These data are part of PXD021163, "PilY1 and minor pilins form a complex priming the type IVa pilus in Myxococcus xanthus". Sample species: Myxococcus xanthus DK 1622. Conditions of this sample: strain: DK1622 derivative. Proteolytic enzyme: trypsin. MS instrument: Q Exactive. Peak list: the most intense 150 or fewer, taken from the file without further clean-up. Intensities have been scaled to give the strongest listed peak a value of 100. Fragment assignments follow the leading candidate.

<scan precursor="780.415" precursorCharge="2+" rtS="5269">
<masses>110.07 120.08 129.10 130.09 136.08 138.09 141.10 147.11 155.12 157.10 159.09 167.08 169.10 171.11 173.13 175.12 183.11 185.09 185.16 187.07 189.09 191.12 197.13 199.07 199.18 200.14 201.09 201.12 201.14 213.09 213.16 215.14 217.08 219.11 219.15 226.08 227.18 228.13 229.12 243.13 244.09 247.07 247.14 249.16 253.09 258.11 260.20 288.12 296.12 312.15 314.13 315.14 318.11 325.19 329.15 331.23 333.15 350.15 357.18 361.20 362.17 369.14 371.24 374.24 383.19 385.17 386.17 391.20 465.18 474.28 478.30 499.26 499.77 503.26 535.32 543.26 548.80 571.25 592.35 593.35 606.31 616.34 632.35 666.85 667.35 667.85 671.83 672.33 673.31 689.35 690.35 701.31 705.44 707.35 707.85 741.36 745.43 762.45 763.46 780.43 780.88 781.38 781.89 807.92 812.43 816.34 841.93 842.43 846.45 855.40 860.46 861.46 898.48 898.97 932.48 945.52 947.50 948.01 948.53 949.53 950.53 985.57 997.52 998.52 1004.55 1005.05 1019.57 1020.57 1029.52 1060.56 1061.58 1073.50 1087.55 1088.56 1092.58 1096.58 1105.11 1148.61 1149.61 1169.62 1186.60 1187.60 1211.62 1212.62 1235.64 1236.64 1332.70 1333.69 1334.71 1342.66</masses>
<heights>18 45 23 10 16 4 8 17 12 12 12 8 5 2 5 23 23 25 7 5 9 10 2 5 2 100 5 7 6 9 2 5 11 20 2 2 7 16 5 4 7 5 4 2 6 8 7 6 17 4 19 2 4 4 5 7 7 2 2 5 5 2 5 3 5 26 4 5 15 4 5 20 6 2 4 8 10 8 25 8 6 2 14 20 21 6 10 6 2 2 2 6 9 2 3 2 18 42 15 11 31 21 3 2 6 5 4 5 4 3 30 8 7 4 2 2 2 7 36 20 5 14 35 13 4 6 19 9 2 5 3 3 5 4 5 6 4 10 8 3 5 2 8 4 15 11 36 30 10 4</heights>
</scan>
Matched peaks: imm(F) 120.08, y1-H2O+ 129.10, y1-NH3+ 130.09, y1+ 147.11, imm(W) 159.09, a2+ 200.14, a2+ isotope 201.14, b2+ 228.13, y2+ 260.20, int SEA 288.12, int PSE-H2O 296.12, int PSE 314.13, int PSE isotope 315.14, b3+ 325.19, y3+ 331.23, int GGFA 333.15, int PSEA 385.17, int PSEA isotope 386.17, y4+ 478.30, y5+ 535.32, y6+ 592.35, y6+ isotope 593.35, y13++ 666.85, y13++ isotope 667.35, y13++ 2nd isotope 667.85, y7+ 705.44, y8+ 762.45, y8+ isotope 763.46, b8+ 855.40, y9+ 948.53, y9+ isotope 949.53, y9+ 2nd isotope 950.53, y10+ 1019.57, y10+ isotope 1020.57, y11+ 1148.61, y11+ isotope 1149.61, y12+ 1235.64, y12+ isotope 1236.64, y13+ 1332.70, y13+ isotope 1333.69
Putative IDs: {"NLPSEAWGIGGFAIK": 0.99}
Calculated mass: 1558.8144 Da
Share of listed intensity explained: 46%
From protein: Lipoprotein (MXAN_5700, Q1D0I5)
Protein's organism: Myxococcus xanthus